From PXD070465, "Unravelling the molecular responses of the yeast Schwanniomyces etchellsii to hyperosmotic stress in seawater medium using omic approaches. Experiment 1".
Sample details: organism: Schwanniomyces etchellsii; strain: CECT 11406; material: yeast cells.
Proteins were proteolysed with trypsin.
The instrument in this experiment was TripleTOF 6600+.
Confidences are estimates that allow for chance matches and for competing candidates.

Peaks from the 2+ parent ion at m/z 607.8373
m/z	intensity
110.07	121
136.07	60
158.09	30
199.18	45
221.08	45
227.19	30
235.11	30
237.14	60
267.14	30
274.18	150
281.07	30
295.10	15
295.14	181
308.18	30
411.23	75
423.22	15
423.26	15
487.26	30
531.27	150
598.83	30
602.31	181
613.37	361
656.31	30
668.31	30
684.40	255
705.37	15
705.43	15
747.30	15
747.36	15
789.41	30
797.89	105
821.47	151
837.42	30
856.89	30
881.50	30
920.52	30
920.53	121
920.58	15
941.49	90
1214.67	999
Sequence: FFVHAPIEVR
Confidence: 99%
Mass error: -0.6 ppm | Explained intensity: 78% | Cleavages seen: 5 of 9
Explained peaks:
110.07	121	immonium H
136.07	60	?
158.09	30	y1-NH3
199.18	45	?
221.08	45	?
227.19	30	?
235.11	30	?
237.14	60	?
267.14	30	?
274.18	150	y2
281.07	30	?
295.10	15	?
295.14	181	b2
308.18	30	?
411.23	75	y7++
423.22	15	?
423.26	15	?
487.26	30	?
531.27	150	b4
598.83	30	precursor-H2O++
602.31	181	b5
613.37	361	y5
656.31	30	?
668.31	30	?
684.40	255	y6
705.37	15	?
705.43	15	?
747.30	15	?
747.36	15	?
789.41	30	?
797.89	105	?
821.47	151	y7
837.42	30	?
856.89	30	?
881.50	30	?
920.52	30	?
920.53	121	y8
920.58	15	?
941.49	90	b8
1214.67	999	precursor